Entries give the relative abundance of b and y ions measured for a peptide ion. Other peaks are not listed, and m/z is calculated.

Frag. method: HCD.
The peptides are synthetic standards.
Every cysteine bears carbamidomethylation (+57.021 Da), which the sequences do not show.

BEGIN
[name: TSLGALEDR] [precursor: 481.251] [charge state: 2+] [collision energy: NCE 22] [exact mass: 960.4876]
- 175.119/2 = y1
- 189.087/35 = b2
- 290.146/5 = y2
- 302.171/5 = b3
- 359.193/6 = b4
- 387.211/42 = y7^2
- 419.188/14 = y3
- 430.230/6 = b5
- 430.727/5 = y8^2
- 532.273/28 = y4
- 543.314/3 = b6
- 603.310/20 = y5
- 660.331/100 = y6
- 773.415/56 = y7
- 860.447/7 = y8
END

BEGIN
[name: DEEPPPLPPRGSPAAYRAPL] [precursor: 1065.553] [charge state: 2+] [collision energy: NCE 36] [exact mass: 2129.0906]
- 229.155/30 = y2
- 245.077/48 = b2
- 300.192/4 = y3
- 374.119/15 = b3
- 456.293/3 = y4
- 471.172/8 = b4
- 568.225/6 = b5
- 619.356/2 = y5
- 676.875/15 = y13^2
- 690.393/1 = y6
- 778.362/2 = b7
- 781.944/3 = y15^2
- 830.470/10 = y16^2
- 858.483/9 = y8
- 878.996/100 = y17^2
- 915.960/11 = b17^2
- 943.518/4 = y18^2
- 945.515/3 = y9
- 951.479/7 = b18^2
- 1002.537/7 = y10
- 1008.039/19 = y19^2
END

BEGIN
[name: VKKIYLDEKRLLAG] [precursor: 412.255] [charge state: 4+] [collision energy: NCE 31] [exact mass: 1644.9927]
- 147.076/71 = y2
- 228.171/30 = b2
- 260.160/3 = y3
- 316.710/2 = b5^2
- 329.224/20 = y6^2
- 356.266/10 = b3
- 373.245/3 = y4
- 393.745/100 = y7^2
- 425.259/7 = b10^3
- 430.766/18 = b7^2
- 451.259/41 = y8^2
- 462.954/5 = b11^3
- 469.350/7 = b4
- 473.617/10 = y12^3
- 500.648/8 = b12^3
- 507.801/66 = y9^2
- 529.346/18 = y5
- 559.334/11 = b9^2
- 589.332/57 = y10^2
- 632.413/7 = b5
- 637.385/10 = b10^2
- 645.874/34 = y11^2
- 657.441/11 = y6
- 709.922/11 = y12^2
- 786.483/7 = y7
- 860.524/5 = b7
- 901.510/15 = y8
- 1014.594/5 = y9
END

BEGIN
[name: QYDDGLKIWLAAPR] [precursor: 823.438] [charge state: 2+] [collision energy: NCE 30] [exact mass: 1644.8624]
- 175.119/7 = y1
- 272.172/28 = y2
- 292.129/8 = b2
- 343.209/27 = y3
- 407.156/5 = b3
- 414.246/37 = y4
- 477.798/10 = y8^2
- 522.183/7 = b4
- 527.330/38 = y5
- 534.340/2 = y9^2
- 562.851/17 = y10^2
- 579.205/5 = b5
- 620.364/17 = y11^2
- 677.878/17 = y12^2
- 692.289/6 = b6
- 713.409/100 = y6
- 759.409/14 = y13^2
- 820.384/3 = b7
- 826.493/82 = y7
- 933.468/8 = b8
- 954.588/54 = y8
- 1067.672/8 = y9
- 1119.547/2 = b9
- 1124.694/30 = y10
- 1232.631/1 = b10
- 1239.721/15 = y11
- 1303.668/2 = b11
- 1354.748/28 = y12
- 1374.705/2 = b12
- 1517.811/2 = y13
END

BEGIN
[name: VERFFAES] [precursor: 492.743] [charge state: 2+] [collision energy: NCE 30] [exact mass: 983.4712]
- 106.050/57 = y1
- 229.118/7 = b2
- 235.092/8 = y2
- 306.130/2 = y3
- 340.182/5 = b5^2
- 375.700/6 = b6^2
- 385.219/12 = b3
- 440.222/7 = b7^2
- 532.288/10 = b4
- 679.356/40 = b5
- 750.393/100 = b6
- 756.367/11 = y6
- 879.436/57 = b7
- 885.410/8 = y7
END

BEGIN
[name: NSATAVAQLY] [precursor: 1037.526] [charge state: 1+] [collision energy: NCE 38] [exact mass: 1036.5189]
- 182.081/21 = y1
- 202.082/100 = b2
- 273.119/65 = b3
- 374.167/40 = b4
- 445.204/39 = b5
- 544.273/20 = b6
- 615.310/5 = b7
END